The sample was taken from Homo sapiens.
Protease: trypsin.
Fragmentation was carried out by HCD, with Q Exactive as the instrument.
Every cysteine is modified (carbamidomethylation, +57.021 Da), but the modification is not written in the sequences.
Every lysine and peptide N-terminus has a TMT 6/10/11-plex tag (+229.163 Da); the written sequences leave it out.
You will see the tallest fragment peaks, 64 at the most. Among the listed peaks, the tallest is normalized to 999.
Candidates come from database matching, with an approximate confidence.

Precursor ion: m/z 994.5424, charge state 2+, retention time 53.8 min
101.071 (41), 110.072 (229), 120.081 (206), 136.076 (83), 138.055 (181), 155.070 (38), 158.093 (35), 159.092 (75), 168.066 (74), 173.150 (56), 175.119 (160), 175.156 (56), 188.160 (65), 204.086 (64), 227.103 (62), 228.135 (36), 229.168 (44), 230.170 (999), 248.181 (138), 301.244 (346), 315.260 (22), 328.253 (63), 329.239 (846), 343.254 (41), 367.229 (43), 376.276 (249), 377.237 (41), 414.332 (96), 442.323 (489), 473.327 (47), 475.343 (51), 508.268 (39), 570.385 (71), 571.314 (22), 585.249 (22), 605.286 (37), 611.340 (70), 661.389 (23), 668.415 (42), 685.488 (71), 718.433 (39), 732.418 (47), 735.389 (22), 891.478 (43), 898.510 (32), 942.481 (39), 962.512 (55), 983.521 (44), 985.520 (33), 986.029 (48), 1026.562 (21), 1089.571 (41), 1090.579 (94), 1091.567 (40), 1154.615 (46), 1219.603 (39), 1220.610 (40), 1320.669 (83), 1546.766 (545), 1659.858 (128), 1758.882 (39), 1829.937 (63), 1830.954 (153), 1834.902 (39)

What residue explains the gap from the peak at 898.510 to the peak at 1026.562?
gap=128.052; residue=glutamine (Q); residue mass=128.059

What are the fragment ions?
tag ion (230.170), b1 (329.239), y13 (1546.766), b2 (442.323), a1 (301.244), imm F (120.081), y1 (175.119), y14 (1659.858), a2 (414.332), y9 (1090.579), y11 (1320.669), imm W (159.092), int. PE (227.103), y8 (962.512), prec-17^2 (986.029), b9 (1154.615), y7 (891.478), b4 (668.415), imm Q (101.071), y10 13C (1220.610), y10 (1219.603), y3 (508.268), y4-17 (605.286), int. LN (228.135), y1-17 (158.093), prec-18^2 (985.520), b6 (898.510), y5 (735.389), int. PETEQ (585.249), b7 (1026.562)

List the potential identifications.
VIPETEQAGVLNWFR - very high

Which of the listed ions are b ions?
b1, b2, b4, b6, b7 and b9.

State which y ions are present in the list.
y1, y3, y5, y7, y8, y9, y10, y11, y13 and y14.